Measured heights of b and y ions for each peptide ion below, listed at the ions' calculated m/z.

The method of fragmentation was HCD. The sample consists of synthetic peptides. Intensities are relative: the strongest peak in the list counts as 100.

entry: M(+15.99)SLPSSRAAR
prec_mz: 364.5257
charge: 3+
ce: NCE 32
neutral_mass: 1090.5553
mz: [372.709, 324.183, 472.767, 429.251, 175.119, 235.075, 317.193, 280.667, 744.411, 246.156, 647.358]
I: [100, 16, 12, 11, 8, 3, 3, 2, 2, 1, 1]
ann: ["y7^2+", "y6^2+", "y9^2+", "y8^2+", "y1", "b2", "y3", "y5^2+", "y7", "y2", "y6"]

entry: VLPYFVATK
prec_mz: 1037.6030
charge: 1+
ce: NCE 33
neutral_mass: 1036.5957
mz: [825.451, 565.334, 620.344, 418.266, 319.198, 719.413, 248.160, 310.213, 790.450, 938.535, 147.113, 473.276, 213.160, 728.398]
I: [100, 30, 30, 27, 23, 20, 13, 11, 11, 11, 10, 10, 9, 7]
ann: ["y7", "y5", "b5", "y4", "y3", "b6", "y2", "b3", "b7", "y8", "y1", "b4", "b2", "y6"]

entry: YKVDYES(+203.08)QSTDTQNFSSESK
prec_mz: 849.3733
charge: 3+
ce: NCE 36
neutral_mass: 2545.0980
mz: [798.367, 537.251, 292.166, 234.145, 684.320, 391.234, 450.219, 506.261, 1027.469, 1142.496, 1330.576, 669.324, 926.421, 1243.544, 363.187, 147.113, 1458.634]
I: [100, 96, 88, 73, 67, 65, 59, 57, 56, 41, 34, 27, 23, 20, 17, 16, 6]
ann: ["b6", "y5", "b2", "y2", "y6", "b3", "y4", "b4", "y9", "y10", "y12", "b5", "y8", "y11", "y3", "y1", "y13"]

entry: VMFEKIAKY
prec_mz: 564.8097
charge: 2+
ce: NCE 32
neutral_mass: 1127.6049
mz: [898.503, 231.116, 515.276, 449.755, 622.392, 751.435, 182.081, 310.176, 1029.544, 381.213, 494.297, 748.406, 819.443, 378.185, 507.227, 635.322, 311.700, 376.221]
I: [100, 61, 47, 40, 35, 34, 33, 30, 27, 23, 20, 14, 11, 9, 7, 5, 1, 1]
ann: ["y7", "b2", "y8^2+", "y7^2+", "y5", "y6", "y1", "y2", "y8", "y3", "y4", "b6", "b7", "b3", "b4", "b5", "y5^2+", "y6^2+"]

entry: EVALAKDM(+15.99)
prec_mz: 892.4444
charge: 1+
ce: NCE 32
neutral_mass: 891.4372
mz: [300.155, 409.175, 480.212, 413.239, 727.398, 593.296, 281.080, 229.118, 664.333, 484.277, 166.053, 612.372]
I: [100, 97, 68, 43, 34, 27, 26, 24, 24, 23, 4, 4]
ann: ["b3", "y3", "y4", "b4", "b7", "y5", "y2", "b2", "y6", "b5", "y1", "b6"]

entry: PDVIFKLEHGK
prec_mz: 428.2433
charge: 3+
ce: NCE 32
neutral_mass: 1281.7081
mz: [312.155, 213.087, 583.320, 341.193, 858.483, 711.415, 204.134, 470.236, 593.335, 486.287, 429.745, 425.239, 971.567, 356.211, 535.821, 147.113, 292.164, 572.308, 471.768, 942.529, 407.247, 540.298, 700.403]
I: [100, 87, 81, 64, 62, 45, 35, 35, 33, 27, 26, 24, 17, 12, 12, 8, 6, 6, 3, 3, 2, 1, 1]
ann: ["b3", "b2", "y5", "y3", "y7", "y6", "y2", "y4", "y10^2+", "y8^2+", "y7^2+", "b4", "y8", "y6^2+", "y9^2+", "y1", "y5^2+", "b5", "b8^2+", "b8", "b7^2+", "b9^2+", "b6"]

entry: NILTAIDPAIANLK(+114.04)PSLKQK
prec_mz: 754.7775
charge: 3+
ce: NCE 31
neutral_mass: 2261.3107
mz: [761.459, 228.134, 700.435, 1018.099, 961.557, 818.973, 911.033, 875.515, 341.218, 1240.737, 942.573, 1169.700, 1521.911, 442.266, 1055.657, 275.171, 620.872, 677.414, 147.113, 403.266, 1353.821, 513.303, 1636.938, 585.354]
I: [100, 73, 59, 58, 56, 34, 30, 27, 25, 23, 16, 14, 11, 8, 7, 6, 5, 5, 4, 4, 4, 3, 3, 2]
ann: ["y13^2+", "b2", "y6", "y18^2+", "y17^2+", "y14^2+", "y16^2+", "y15^2+", "b3", "y10", "y7", "y9", "y13", "b4", "y8", "y2", "y10^2+", "y11^2+", "y1", "y3", "y11", "b5", "y14", "y9^2+"]

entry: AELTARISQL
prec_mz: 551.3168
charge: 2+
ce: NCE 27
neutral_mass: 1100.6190
mz: [788.462, 901.547, 201.087, 687.415, 842.473, 314.171, 970.532, 755.441, 451.277, 616.378, 642.357, 132.102, 415.219, 260.160, 347.193, 485.769, 486.256, 421.740, 460.277, 1030.589, 378.224]
I: [100, 93, 91, 41, 25, 20, 19, 18, 16, 13, 13, 10, 10, 9, 7, 6, 4, 3, 3, 2, 1]
ann: ["y7", "y8", "b2", "y6", "b8", "b3", "b9", "b7", "y8^2+", "y5", "b6", "y1", "b4", "y2", "y3", "b9^2+", "b5", "b8^2+", "y4", "y9", "b7^2+"]

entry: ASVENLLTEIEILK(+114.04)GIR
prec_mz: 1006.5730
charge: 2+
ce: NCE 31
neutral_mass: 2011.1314
mz: [1285.747, 1398.832, 942.573, 1055.657, 1184.700, 345.224, 614.314, 700.446, 587.362, 813.531, 175.119, 501.230, 727.398, 1511.916, 387.187, 1625.958, 957.489, 258.145, 828.446, 1070.573, 1199.615, 288.203, 159.076, 878.004, 1312.699, 1755.001, 756.461]
I: [100, 65, 51, 49, 48, 43, 36, 29, 27, 24, 16, 13, 12, 12, 9, 8, 6, 4, 4, 4, 4, 3, 2, 2, 2, 2, 1]
ann: ["y10", "y11", "y7", "y8", "y9", "y3", "b6", "y5", "y4", "y6", "y1", "b5", "b7", "y12", "b4", "y13", "b9", "b3", "b8", "b10", "b11", "y2", "b2", "y14^2+", "b12", "y14", "y12^2+"]

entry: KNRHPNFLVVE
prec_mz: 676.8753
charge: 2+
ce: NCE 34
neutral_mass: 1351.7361
mz: [504.280, 553.815, 447.738, 536.305, 148.060, 247.129, 603.349, 1007.553, 374.204, 1106.622, 399.246, 747.401, 894.469, 1224.648, 346.197, 1110.605]
I: [100, 75, 43, 22, 20, 20, 13, 12, 11, 8, 7, 6, 5, 2, 1, 1]
ann: ["b8^2+", "b9^2+", "b7^2+", "b4", "y1", "y2", "b10^2+", "b8", "b6^2+", "b9", "b3", "b6", "b7", "y10", "y3", "y9"]